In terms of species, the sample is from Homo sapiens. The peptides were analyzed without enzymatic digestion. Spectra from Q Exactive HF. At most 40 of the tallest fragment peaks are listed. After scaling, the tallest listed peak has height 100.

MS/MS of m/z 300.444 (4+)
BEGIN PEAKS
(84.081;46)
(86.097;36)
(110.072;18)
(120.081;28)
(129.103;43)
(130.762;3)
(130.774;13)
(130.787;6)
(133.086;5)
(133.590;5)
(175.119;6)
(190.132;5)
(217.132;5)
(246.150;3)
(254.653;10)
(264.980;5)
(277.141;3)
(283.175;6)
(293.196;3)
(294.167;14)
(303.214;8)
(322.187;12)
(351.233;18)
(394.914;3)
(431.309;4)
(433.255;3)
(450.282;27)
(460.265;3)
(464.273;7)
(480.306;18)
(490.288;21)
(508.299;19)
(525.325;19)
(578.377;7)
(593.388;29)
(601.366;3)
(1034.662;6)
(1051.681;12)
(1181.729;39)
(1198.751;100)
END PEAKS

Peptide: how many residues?
Length: 9 residues.

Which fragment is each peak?
322.187 (y(2)) | 450.282 (y(3)) | 578.377 (y(4)) | 294.167 (b(2)) | 508.299 (b(4)) | 254.653 (b(4)^2) | 293.196 (b(7)^3) | 433.255 (y(3)-NH3) | 217.132 (y(3)-NH3^2) | 277.141 (b(2)-NH3) | 490.288 (b(4)-H2O) | 480.306 (a(4)) | 1198.751 (p) | 84.081 (imm K-NH3) | 86.097 (imm L/I) | 110.072 (imm H) | 120.081 (imm F)

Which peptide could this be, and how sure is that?
HRITIKKRF [confident, 99%]

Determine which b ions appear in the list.
b2, b4 and b7.

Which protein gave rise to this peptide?
H/ACA ribonucleoprotein complex subunit 3 (NOP10, Q9NPE3), residues 44 to 52.